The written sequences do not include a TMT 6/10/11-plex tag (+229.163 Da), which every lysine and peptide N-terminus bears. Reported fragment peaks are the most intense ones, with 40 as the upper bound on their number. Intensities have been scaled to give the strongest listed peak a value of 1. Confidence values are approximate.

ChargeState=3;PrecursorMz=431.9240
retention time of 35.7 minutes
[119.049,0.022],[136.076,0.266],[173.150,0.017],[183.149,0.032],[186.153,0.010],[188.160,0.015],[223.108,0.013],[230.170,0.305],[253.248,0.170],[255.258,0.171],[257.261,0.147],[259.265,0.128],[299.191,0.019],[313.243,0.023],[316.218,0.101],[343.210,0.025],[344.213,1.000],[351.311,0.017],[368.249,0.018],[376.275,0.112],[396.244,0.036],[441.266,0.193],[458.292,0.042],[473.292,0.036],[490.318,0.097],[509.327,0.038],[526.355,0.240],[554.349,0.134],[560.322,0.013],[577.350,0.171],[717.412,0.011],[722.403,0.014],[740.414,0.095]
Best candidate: NPIYSNK
Conf.: 99%
Share of listed intensity explained: 75% | Cleavages seen: 6 of 6 | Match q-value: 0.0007 | Neutral mass: 1292.750 Da | Order not fixed by the main ion series: none
Matched peaks: 376.275: y1, 490.318: y2, 577.350: y3, 740.414: y4, 344.213: b1, 441.266: b2, 554.349: b3, 717.412: b4, 473.292: y2-NH3, 560.322: y3-NH3, 722.403: y4-H2O, 316.218: a1, 526.355: a3, 136.076: immonium Y, 230.170: whole tag

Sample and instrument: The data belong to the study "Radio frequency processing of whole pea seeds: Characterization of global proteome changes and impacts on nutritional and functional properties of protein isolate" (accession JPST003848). Organism(s): Lathyrus oleraceus subsp. oleraceus. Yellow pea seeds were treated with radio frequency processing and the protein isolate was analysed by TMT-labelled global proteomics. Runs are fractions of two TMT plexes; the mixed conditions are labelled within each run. The sample: material: seed protein isolate. Proteolytic enzyme: trypsin. Which instrument? Q Exactive.